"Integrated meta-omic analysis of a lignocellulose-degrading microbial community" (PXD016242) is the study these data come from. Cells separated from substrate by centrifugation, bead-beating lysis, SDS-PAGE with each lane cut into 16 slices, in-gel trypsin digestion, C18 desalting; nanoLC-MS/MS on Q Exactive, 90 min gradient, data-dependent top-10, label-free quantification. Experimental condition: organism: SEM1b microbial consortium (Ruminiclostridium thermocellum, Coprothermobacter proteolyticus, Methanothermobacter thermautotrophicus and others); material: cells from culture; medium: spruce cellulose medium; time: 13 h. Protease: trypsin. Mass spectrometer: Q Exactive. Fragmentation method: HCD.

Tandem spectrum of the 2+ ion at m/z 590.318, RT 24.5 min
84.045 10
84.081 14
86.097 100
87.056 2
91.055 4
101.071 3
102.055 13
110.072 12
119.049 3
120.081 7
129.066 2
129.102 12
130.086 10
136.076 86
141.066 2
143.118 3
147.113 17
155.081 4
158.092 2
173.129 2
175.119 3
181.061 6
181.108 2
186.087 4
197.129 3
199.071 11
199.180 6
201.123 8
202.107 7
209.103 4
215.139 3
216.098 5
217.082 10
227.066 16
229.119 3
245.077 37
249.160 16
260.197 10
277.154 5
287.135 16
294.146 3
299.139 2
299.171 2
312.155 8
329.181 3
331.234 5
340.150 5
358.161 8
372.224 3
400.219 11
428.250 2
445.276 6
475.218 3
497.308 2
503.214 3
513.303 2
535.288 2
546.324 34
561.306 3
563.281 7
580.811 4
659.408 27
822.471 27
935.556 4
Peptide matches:
  EDIYITNAIK [confident, 99%]
PTMs: none; Monoisotopic mass: 1178.6183 Da; Bond coverage: 8 of 9; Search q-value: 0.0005; Neutral mass: 1178.621 Da; Order taken from the database: E1-D2
Peak labels: 84.045 -> immonium E-H2O, 84.081 -> immonium K-NH3, 86.097 -> immonium L/I, 87.056 -> immonium N, 102.055 -> a1, 129.102 -> y1-H2O, 130.086 -> y1-NH3, 136.076 -> immonium Y, 147.113 -> y1, 158.092 -> int. NA-CO, 186.087 -> int. NA, 197.129 -> int. IT-H2O, 201.123 -> int. DI-CO, 215.139 -> int. IT, 216.098 -> int. TN, 217.082 -> a2, 227.066 -> b2-H2O, 229.119 -> int. DI, 245.077 -> b2, 249.160 -> int. IY-CO, 260.197 -> y2, 277.154 -> int. IY, 287.135 -> int. TNA, 299.171 -> int. NAI, 329.181 -> int. ITN, 331.234 -> y3, 340.150 -> b3-H2O, 358.161 -> b3, 400.219 -> int. ITNA, 428.250 -> y4-NH3, 445.276 -> y4, 503.214 -> b4-H2O, 546.324 -> y5, 659.408 -> y6, 822.471 -> y7, 935.556 -> y8